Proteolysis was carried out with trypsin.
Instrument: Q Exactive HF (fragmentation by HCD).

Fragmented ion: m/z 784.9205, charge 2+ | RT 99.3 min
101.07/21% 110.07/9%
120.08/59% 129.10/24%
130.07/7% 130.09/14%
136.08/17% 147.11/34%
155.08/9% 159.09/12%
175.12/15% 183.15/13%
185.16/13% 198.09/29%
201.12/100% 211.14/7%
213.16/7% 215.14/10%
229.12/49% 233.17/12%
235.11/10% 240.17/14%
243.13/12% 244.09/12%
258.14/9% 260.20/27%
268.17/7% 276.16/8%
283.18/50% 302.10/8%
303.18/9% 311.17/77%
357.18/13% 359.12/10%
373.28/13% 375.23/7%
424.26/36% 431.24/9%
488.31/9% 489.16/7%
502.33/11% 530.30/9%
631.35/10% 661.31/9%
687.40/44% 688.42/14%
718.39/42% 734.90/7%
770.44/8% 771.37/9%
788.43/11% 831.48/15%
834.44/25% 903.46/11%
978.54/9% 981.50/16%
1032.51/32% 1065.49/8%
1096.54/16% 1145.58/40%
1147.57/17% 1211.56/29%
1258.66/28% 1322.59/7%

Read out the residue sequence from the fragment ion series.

Precursor m/z 784.9205, charge 2+, neutral mass 1567.826 Da.

y series from the C-terminal end, starting value H2O + H+ (19.018):
y1 147.11: +128.09 = K
y2 276.16: +129.05 = E
y3 375.23: +99.07 = V
y4 488.31: +113.08 = L/I
y6 788.43: +300.12 = a gap (could be H + Y, or N + W, in either order)
y7 903.46: +115.03 = D
y8 1032.51: +129.05 = E
y9 1145.58: +113.07 = L/I
y10 1258.66: +113.08 = L/I
Final y -> MH+: 310.17 = a gap, not read here

The b series goes from the N-terminus, and its starting value is a proton (1.007):
b? 198.09: +197.08 = a gap, not read here
b? 311.17: +113.08 = L/I
b? 424.26: +113.09 = L/I

So far the sequence reads {197.08}LLLED{300.12}LVEK, with masses in place of the unread parts. I and L are not distinguished.

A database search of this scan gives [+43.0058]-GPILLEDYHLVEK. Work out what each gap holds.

197.08 Da is [+43.0058]-GP, whose residues add up to 197.080.
300.12 Da is YH, whose residues add up to 300.122.
The peptide's calculated mass is 1567.825 Da.

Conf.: 0.85
Assignments:
ion	m/z
y1 +K	147.11
y2 +E	276.16
y3 +V	375.23
y4 +L	488.31
y6 +YH	788.43
y7 +D	903.46
y8 +E	1032.51
y9 +L	1145.58
y10 +L	1258.66
y12 2+ +PI	734.90
b2 +[+43.0058]-GP	198.09
b3 +I	311.17
b4 +L	424.26
y1-H2O	129.10
y1-NH3	130.09
y2-H2O	258.14
a3	283.18
Imm-H	110.07
Imm-Y	136.08